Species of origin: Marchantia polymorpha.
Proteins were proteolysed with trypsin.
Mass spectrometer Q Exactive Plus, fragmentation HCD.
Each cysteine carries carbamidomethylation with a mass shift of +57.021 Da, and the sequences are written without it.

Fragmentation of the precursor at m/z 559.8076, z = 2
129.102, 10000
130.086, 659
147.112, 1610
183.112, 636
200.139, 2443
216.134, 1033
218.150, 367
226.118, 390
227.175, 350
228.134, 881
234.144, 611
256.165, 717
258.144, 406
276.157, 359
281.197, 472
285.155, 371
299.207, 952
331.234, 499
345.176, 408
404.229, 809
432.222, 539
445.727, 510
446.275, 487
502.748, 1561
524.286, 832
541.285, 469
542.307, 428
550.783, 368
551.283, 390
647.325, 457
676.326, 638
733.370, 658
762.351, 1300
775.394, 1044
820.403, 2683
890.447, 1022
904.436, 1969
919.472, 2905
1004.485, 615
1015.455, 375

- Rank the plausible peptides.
  AKVSTEGDLAK - 0.99

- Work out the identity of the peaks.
  129.102 y1-H2O, 130.086 y1-NH3, 147.112 y1, 183.112 b2-NH3, 200.139 b2, 218.150 y2, 281.197 b3-H2O, 299.207 b3, 331.234 y3, 524.286 y10(2+), 733.370 y7, 820.403 y8, 919.472 y9
Probable co-eluting peptide: INKDIEEEK [z=2] - 228.134 b2, 276.157 y2, 647.325 y5, 762.351 y6, 890.447 y7, 1004.485 y8